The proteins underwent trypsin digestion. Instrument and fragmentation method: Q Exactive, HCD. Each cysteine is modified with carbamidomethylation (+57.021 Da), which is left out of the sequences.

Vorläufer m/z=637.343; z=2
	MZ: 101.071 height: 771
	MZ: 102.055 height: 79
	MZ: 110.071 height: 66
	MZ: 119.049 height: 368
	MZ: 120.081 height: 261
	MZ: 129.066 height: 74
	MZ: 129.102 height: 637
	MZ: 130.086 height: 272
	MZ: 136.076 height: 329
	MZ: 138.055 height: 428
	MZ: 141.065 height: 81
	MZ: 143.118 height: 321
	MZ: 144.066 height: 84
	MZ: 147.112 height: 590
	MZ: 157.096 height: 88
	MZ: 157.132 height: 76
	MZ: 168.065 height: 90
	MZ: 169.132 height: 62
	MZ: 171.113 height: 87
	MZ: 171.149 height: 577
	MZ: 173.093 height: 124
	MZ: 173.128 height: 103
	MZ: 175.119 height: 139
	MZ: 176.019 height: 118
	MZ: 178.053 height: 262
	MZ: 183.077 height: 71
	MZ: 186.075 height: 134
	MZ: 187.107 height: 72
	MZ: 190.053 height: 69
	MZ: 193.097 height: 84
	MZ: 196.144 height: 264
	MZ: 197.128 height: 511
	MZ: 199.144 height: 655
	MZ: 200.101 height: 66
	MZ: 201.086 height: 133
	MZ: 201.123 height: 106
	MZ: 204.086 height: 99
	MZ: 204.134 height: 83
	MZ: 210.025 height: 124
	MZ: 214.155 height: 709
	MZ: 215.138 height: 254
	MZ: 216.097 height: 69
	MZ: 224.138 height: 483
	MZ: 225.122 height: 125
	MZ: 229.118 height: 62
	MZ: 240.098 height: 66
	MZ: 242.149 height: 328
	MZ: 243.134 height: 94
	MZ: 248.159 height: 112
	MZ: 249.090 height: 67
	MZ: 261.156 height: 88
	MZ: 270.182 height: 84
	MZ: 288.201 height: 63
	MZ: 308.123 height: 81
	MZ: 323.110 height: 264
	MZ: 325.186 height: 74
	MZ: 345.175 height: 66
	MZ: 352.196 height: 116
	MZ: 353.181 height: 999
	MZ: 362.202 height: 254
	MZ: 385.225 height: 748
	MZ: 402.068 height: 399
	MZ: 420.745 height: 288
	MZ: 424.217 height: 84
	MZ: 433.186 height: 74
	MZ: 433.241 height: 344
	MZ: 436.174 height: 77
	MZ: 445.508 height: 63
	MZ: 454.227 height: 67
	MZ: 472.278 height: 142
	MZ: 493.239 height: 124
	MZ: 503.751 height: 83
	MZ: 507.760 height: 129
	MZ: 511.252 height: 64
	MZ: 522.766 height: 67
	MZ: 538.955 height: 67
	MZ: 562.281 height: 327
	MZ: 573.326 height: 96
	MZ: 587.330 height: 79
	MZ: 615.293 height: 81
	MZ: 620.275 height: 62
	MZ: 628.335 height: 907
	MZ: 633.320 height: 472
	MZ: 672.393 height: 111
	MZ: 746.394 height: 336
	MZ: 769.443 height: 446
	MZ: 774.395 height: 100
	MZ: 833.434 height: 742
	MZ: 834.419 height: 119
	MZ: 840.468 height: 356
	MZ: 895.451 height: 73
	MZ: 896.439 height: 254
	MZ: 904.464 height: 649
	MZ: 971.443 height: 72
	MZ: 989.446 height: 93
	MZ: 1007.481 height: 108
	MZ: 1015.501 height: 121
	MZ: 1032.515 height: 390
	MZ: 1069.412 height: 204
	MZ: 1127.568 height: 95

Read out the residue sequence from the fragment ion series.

The precursor is at m/z 637.343, its charge is 2+, and its neutral mass is 1272.671 Da.

y fragments, read from the C-terminus, starting with one water and one proton (19.018):
y1 147.112: +128.094 = K
y2 248.159: +101.047 = T
y3 362.202: +114.043 = N
y4 433.241: +71.039 = A
y5 562.281: +129.040 = E
y6 633.320: +71.039 = A
y7 746.394: +113.074 = L/I
y8 833.434: +87.040 = S
y9 904.464: +71.030 = A
y10 1032.515: +128.051 = Q
Subtract the last y ion from the whole peptide (MH+): 241.16 = maybe K + L/I; order not shown

Series: b; read from: N-terminus; start: a proton (1.007):
b2 242.149: +241.142 = maybe L/I + Q; order not shown
b 1127.568: +885.419 = a gap, not read here
Last b ion to whole peptide (MH+, less water): 128.10 = K

So far the sequence reads <241.142>QASLAEANTK, with masses in place of the unread parts. L stands for leucine or isoleucine, which have the same mass.

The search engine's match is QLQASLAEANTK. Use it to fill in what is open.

241.142: QL, 241.143 by calculation
Its calculated mass is 1272.667 Da, and the precursor gives 1272.671.

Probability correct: 99%
What each peak is:
  147.112 y1
  248.159 y2
  362.202 y3
  433.241 y4
  562.281 y5
  633.320 y6
  746.394 y7
  833.434 y8
  904.464 y9
  1032.515 y10
  242.149 b2
  1127.568 b11
  129.102 y1-H2O
  130.086 y1-NH3
  345.175 y3-NH3
  1015.501 y10-NH3
  507.760 y10-H2O^2
  224.138 b2-H2O
  225.122 b2-NH3
  352.196 b3-H2O
  353.181 b3-NH3
  424.217 b4-NH3
  511.252 b5-NH3
  895.451 b9-NH3
  101.071 a1
  214.155 a2
  628.335 parent-H2O^2
  173.093 internal AE-CO
  173.128 internal SL-CO
  183.077 internal AE-H2O
  200.101 internal QA
  201.086 internal AE
  201.123 internal SL
  216.097 internal NT
  102.055 Imm-E